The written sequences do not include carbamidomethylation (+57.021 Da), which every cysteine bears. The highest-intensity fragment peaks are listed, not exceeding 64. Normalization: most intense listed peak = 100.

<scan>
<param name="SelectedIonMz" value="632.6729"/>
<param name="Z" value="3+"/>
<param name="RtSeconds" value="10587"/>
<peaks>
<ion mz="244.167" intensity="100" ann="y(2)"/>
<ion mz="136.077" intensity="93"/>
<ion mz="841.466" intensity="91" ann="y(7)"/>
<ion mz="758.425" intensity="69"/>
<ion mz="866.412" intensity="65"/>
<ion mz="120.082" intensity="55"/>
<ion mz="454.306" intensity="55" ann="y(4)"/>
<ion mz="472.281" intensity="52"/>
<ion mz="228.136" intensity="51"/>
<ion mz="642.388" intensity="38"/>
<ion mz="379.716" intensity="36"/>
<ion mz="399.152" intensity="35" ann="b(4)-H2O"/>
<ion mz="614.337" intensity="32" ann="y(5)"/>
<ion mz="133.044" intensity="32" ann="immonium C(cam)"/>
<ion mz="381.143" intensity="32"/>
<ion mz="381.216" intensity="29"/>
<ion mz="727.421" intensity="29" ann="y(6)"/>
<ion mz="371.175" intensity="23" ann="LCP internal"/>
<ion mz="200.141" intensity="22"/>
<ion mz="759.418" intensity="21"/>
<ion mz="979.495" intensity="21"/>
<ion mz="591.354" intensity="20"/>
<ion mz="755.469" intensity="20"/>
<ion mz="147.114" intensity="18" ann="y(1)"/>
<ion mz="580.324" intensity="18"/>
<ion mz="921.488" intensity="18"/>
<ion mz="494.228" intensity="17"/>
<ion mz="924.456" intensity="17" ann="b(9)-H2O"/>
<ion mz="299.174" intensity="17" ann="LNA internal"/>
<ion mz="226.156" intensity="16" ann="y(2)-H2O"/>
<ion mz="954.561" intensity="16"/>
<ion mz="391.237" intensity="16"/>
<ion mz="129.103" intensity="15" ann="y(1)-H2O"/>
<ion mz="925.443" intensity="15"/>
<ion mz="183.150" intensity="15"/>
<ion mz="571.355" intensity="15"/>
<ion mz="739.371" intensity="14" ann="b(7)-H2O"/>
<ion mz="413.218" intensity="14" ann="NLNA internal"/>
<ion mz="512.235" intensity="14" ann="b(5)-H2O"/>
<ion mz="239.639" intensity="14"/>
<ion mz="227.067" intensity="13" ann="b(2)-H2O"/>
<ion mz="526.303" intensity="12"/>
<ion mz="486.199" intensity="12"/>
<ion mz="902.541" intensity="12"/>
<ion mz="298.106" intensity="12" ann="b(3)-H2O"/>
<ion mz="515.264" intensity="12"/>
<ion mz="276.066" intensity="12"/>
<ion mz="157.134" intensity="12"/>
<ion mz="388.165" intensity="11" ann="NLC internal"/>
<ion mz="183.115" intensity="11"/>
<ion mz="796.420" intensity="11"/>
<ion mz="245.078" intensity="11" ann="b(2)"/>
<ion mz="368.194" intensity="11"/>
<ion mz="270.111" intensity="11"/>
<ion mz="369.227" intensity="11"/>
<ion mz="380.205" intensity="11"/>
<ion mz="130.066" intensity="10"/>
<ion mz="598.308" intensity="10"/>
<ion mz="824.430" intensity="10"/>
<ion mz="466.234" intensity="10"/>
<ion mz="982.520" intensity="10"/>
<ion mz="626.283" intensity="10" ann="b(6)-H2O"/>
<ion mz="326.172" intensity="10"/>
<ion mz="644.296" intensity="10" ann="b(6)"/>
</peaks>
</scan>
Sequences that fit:
- EDATLNLNAINLCPLPK: secure, 99%
Modified residues: only the fixed ones; Calculated monoisotopic mass: 1894.9822 Da; Mass error: +7.7 ppm; Matched intensity: 38%; Cleavages seen: 8 of 16; Protein match: Fructose-bisphosphate aldolase B (ALDOB, P05062); Position in protein: 278-294

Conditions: Sampled organism(s): Homo sapiens. Sample details: method: Q Exactive, LC-MS/MS. Fragmentation was carried out by HCD.